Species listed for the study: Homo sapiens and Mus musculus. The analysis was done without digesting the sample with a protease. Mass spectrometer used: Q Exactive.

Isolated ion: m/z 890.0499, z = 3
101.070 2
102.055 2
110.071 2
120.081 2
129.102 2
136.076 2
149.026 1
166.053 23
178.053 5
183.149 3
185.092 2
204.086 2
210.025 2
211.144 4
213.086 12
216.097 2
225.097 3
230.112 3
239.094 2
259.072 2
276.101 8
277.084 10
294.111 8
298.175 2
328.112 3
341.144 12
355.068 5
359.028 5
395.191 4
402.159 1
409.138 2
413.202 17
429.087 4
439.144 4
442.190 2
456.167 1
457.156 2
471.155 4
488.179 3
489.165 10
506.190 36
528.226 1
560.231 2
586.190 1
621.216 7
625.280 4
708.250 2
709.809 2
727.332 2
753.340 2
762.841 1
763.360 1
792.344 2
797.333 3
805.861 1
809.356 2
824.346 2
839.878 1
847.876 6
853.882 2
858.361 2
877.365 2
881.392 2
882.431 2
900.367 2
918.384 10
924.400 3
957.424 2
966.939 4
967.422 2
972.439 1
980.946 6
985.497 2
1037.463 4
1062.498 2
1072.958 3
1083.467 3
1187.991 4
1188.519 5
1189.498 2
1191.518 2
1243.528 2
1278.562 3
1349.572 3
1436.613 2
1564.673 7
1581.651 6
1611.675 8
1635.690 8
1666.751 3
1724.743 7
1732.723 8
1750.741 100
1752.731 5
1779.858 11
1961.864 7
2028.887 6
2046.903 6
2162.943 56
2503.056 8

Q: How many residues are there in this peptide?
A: 24 residues long.

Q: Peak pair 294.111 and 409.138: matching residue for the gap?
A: Peak-to-peak difference 115.027; matches aspartate (D), residue mass 115.027.

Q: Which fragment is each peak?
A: imm. Q 101.07, imm. E 102.06, imm. F 120.08, y1 166.05, int PL-CO 183.15, int DP-CO 185.09, int PL 211.14, int DP 213.09, int SQ 216.10, y2-CH4SO 230.11, y2-H2O 276.10, y2-NH3 277.08, y2 294.11, int PLS 298.18, b3 328.11, int PDQ 341.14, int SQAD 402.16, y3 409.14, int DPLS 413.20, b4-H2O 439.14, y4-CH4SO 442.19, int DPDQ 456.17, b4 457.16, y4-H2O 488.18, y4-NH3 489.17, y4 506.19, b5 586.19, y5 621.22, int PLSDPD 625.28, y6 708.25, b13-H2O^2 709.81, b15-H2O^2 809.36, y8-H2O 900.37, y8 918.38, b17^2 924.40, b8 957.42, b18-NH3^2 972.44, b18^2 980.95, b20-H2O^2 1072.96, b10 1191.52, b23-NH3^2 1243.53, b11 1278.56, b13 1436.61, b14 1564.67, b16-H2O 1732.72, b16 1750.74, b20 2162.94, b23 2503.06

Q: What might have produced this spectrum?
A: [-17.0265]-QDTEEKSRSFSASQADPLSDPDQM[+15.9949] - near certain

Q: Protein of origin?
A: Pro-glucagon (GCG, P01275, Homo sapiens), residues 24 to 47.

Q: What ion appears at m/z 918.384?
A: The peak at m/z 918.384 is y8: the last 8 residues (PLSDPDQM), charge 1+.

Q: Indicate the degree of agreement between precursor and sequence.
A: Taking 890.0487 as the calculated m/z, the error equals +1.4 ppm.